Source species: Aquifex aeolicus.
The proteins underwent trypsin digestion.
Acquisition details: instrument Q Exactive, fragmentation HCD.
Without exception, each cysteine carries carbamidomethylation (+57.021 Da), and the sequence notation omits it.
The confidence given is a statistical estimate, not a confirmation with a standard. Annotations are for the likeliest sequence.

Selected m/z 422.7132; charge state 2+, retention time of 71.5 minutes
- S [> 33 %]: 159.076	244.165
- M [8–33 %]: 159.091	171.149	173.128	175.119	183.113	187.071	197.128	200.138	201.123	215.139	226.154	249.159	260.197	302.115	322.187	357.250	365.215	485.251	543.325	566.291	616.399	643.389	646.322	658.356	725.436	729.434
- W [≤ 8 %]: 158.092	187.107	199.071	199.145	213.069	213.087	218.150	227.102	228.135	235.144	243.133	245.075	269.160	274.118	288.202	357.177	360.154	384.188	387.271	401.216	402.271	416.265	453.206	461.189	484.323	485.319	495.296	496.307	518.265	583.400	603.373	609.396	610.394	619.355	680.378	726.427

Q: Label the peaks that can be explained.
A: y2+ +PK = 244.165, y3+ +I = 357.250, y4+ +W = 543.325, y5+ +D = 658.356, b2+ +GE = 187.071, y2-H2O+ = 226.154, a2+ = 159.076, W immonium = 159.091

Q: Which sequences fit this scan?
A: GEDWIPK - fairly high

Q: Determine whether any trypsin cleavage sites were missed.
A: Missed sites: 0.

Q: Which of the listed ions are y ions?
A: y2, y3, y4 and y5.

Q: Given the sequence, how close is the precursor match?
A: Error -1.0 ppm vs. calculated m/z 422.7136.